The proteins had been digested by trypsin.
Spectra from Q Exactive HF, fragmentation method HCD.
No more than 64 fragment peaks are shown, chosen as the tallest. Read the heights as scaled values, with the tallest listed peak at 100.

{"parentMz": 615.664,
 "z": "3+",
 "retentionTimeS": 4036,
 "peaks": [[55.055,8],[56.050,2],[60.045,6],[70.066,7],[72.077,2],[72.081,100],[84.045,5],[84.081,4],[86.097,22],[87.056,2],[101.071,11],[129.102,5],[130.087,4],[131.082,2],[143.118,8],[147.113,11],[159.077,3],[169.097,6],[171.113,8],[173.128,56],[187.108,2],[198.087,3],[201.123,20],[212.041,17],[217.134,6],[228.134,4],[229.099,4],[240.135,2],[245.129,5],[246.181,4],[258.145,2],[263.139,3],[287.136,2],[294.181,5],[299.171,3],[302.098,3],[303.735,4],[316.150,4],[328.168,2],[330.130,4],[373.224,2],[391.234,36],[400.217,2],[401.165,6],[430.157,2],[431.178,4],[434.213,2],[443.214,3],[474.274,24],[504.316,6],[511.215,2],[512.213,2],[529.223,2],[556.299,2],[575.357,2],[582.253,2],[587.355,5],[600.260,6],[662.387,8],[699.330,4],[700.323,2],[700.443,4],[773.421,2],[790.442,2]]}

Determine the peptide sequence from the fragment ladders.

The precursor m/z of 615.664 at charge 3+ translates to a neutral mass of 1843.970 Da.

y series (read from the C-terminus; start 19.018, water plus a proton):
y1 147.113: +128.095 = K
y2 294.181: +147.068 = F
y3 391.234: +97.053 = P
y4 504.316: +113.082 = L/I
y5 575.357: +71.041 = A
y6 662.387: +87.030 = S
y7 790.442: +128.055 = Q
Mass difference, last y ion to MH+: 1054.54 = a gap, left open

b ladder (N-terminus first), start = proton (1.007):
b2 171.113: +170.106 = a gap that may be A + V, or G + L/I (this step gives no order)
b3 299.171: +128.058 = Q
b5 529.223: +230.052 = tentatively D + D
b6 600.260: +71.037 = A
b7 699.330: +99.070 = V

From b 699.330, y 790.442 and the neutral mass: 356.21 = a gap, left open

So far the sequence reads [170.106]Q[230.052]AV[356.21]QSALPFK, with masses in place of the unread parts. Read L as L or I.

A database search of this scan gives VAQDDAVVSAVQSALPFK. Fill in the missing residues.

Gap 170.106 -> VA (170.106)
Gap 230.052 -> DD (230.054)
Gap 356.21 -> VSAV (356.206)
The whole peptide comes to 1843.968 Da, against 1843.970 measured.

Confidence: 99%
Identified fragments:
| m/z | ion |
|---|---|
| 147.113 | y1 |
| 294.181 | y2 |
| 391.234 | y3 |
| 504.316 | y4 |
| 575.357 | y5 |
| 662.387 | y6 |
| 790.442 | y7 |
| 171.113 | b2 |
| 299.171 | b3 |
| 529.223 | b5 |
| 600.260 | b6 |
| 699.330 | b7 |
| 129.102 | y1-H2O |
| 130.087 | y1-NH3 |
| 373.224 | y3-H2O |
| 773.421 | y7-NH3 |
| 511.215 | b5-H2O |
| 582.253 | b6-H2O |
| 143.118 | a2 |
| 131.082 | int SA-CO |
| 159.077 | int SA |
| 169.097 | int VS-H2O |
| 187.108 | int VS |
| 217.134 | int PF-CO |
| 228.134 | int VQ |
| 240.135 | int VSA-H2O |
| 245.129 | int PF |
| 258.145 | int VSA |
| 287.136 | int QSA |
| 302.098 | int DDA |
| 400.217 | int QSAL |
| 401.165 | int DDAV |
| 430.157 | int AQDD |
| 60.045 | Imm-S |
| 70.066 | Imm-P |
| 72.081 | Imm-V |
| 84.045 | Imm-Q-NH3 |
| 84.081 | Imm-K-NH3 |
| 86.097 | Imm-L/I |
| 101.071 | Imm-Q |